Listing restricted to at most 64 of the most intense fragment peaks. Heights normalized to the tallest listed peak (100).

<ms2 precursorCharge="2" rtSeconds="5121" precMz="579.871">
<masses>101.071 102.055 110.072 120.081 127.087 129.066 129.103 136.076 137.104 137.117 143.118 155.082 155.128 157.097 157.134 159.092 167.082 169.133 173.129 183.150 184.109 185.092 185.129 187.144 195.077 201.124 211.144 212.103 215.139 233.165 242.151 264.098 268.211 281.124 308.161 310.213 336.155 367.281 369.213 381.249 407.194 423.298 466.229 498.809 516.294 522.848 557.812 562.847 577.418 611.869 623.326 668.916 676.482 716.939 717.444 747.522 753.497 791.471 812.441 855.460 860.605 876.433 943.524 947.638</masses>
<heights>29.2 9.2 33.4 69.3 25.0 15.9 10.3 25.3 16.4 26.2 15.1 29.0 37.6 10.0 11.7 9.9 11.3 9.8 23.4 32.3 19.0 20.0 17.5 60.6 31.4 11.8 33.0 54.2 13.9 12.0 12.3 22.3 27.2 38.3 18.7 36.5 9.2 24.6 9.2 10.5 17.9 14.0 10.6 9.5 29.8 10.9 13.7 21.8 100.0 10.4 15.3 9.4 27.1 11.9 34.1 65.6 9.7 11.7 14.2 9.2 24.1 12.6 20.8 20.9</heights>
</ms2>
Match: NPSIAVPIVLK(+8)
Confidence: 0.99
Other possibilities: none close
Mods: a heavy SILAC label on K11
Formula: C48[13C]6H95N11[15N]2O14
Theoretical neutral mass: 1157.7263 Da
Cleavages seen: 9 of 10
Source protein: Paired amphipathic helix protein Sin3a (SIN3A, Q96ST3)
Neutral mass: 1157.727 Da
Annotation:
137.12: y1-H2O
155.13: y1
184.11: a2
195.08: b2-NH3
212.10: b2
268.21: y2
281.12: b3-H2O
310.21: int. VPI
367.28: y3
369.21: int. PSIA
381.25: int. IAVP
423.30: int. PIVL
466.23: b5-NH3
522.85: y10^2
577.42: y5
676.48: y6
747.52: y7
860.61: y8
947.64: y9

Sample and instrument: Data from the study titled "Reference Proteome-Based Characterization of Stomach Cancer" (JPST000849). Organism of origin: Homo sapiens. Digestion of the proteins employed trypsin. Run on Q Exactive, fragmented with HCD.